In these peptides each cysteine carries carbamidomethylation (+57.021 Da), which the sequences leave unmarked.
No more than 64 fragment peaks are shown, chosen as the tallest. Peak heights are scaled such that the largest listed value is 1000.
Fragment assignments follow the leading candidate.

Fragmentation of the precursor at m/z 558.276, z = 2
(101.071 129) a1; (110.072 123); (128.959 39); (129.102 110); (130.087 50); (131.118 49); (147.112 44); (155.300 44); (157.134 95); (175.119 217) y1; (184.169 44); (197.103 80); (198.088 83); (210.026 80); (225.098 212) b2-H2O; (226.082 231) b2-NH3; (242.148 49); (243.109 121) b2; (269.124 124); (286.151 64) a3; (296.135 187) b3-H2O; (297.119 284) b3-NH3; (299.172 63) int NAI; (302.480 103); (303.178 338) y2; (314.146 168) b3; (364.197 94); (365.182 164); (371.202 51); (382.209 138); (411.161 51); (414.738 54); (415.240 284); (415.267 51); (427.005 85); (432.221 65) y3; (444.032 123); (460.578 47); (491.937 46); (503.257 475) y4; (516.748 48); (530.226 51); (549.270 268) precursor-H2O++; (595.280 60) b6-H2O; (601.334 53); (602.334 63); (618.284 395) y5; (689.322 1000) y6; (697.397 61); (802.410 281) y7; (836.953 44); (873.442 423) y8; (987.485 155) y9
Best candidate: QNAIADAEQR
Conf.: firm
Next best: n/a
Modifications: none
Molecular formula: C44H74N16O18
Intensity explained: 66%
Cleavages seen: 9 of 9
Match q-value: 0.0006
Protein match: Keratin, type II cytoskeletal 5 (KRT5, P13647)
Location: 411-420
Species: Homo sapiens
Neutral mass: 1114.537 Da
Cleavage: one end was not made by the enzyme

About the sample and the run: Sample species: Homo sapiens. The peptides result from digestion with trypsin. The measurements used Q Exactive as the mass spectrometer and HCD for fragmentation.